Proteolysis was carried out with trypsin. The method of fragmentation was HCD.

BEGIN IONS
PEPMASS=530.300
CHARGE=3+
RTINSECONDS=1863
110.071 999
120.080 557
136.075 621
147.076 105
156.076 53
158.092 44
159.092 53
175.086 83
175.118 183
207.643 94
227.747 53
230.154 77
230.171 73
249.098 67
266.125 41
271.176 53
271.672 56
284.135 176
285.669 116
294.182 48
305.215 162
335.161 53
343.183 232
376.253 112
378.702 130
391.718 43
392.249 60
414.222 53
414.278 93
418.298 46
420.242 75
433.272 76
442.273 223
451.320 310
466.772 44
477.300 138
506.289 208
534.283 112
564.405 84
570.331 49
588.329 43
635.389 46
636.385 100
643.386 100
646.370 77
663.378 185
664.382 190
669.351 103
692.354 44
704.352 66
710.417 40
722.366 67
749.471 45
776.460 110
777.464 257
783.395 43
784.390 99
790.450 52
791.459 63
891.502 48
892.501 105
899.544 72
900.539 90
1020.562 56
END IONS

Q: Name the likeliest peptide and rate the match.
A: [TMTpro]-HQQTFLNQLR 99%

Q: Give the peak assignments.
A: 110.07: immonium H | 120.08: immonium F | 158.09: y1-NH3 | 175.12: y1 | 271.18: y2-NH3 | 285.67: b2^2 | 305.22: cleaved tag | 414.28: a1 | 442.27: b1 | 570.33: b2 | 643.39: y5 | 790.45: y6 | 891.50: y7

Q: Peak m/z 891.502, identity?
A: That peak, m/z 891.502, is y7: the last 7 residues (TFLNQLR), charge 1+.

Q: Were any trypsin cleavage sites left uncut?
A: No missed cleavages.